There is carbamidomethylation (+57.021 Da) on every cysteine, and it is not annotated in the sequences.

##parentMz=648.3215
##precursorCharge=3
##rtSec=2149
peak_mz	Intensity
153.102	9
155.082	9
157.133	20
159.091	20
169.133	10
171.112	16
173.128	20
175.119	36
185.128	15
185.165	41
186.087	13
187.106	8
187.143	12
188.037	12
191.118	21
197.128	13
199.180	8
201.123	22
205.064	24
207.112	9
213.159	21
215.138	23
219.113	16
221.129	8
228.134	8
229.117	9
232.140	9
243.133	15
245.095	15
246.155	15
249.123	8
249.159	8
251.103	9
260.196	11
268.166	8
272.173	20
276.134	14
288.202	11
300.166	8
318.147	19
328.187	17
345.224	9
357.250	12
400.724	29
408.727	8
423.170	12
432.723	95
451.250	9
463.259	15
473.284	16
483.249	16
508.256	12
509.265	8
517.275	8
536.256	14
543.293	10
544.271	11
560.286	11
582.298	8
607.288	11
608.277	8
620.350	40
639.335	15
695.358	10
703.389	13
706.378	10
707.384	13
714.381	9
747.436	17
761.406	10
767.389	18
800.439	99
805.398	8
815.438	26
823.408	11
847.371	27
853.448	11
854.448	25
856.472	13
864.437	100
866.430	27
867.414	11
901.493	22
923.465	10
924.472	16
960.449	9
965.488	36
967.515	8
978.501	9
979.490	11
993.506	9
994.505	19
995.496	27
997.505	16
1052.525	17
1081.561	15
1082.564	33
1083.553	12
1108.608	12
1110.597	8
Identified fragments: 175.119 -> y1; 186.087 -> internal AGG; 191.118 -> a2; 219.113 -> b2; 246.155 -> y2; 276.134 -> b3; 318.147 -> internal GM(+15.99)L; 345.224 -> y3; 400.724 -> y7-CH4SO^2; 423.170 -> b4; 432.723 -> y7^2; 451.250 -> y8-CH4SO^2; 473.284 -> y4; 483.249 -> y8^2; 508.256 -> a5; 536.256 -> b5; 543.293 -> b6-CH4SO; 607.288 -> b6; 620.350 -> y5; 695.358 -> y14-H2O^2; 703.389 -> y6-CH4SO; 767.389 -> y6; 800.439 -> y7-CH4SO; 847.371 -> b10-H2O; 864.437 -> y7; 901.493 -> y8-CH4SO; 960.449 -> b11-H2O; 965.488 -> y8
Peptide candidates:
1) AFGM(+15.99)LAGGSGITPM(+15.99)FQVAR, 99%
Mods: oxidation on M4 and oxidation on M14
Precursor mass error: -0.7 ppm
Matched intensity: 43%
Bonds covered: 13 of 18
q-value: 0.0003
Precursor neutral mass: 1941.943 Da

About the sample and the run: Sample species: Nicotiana benthamiana. Protease used: trypsin. Mass spectrometer: Q Exactive. Fragmentation method: HCD.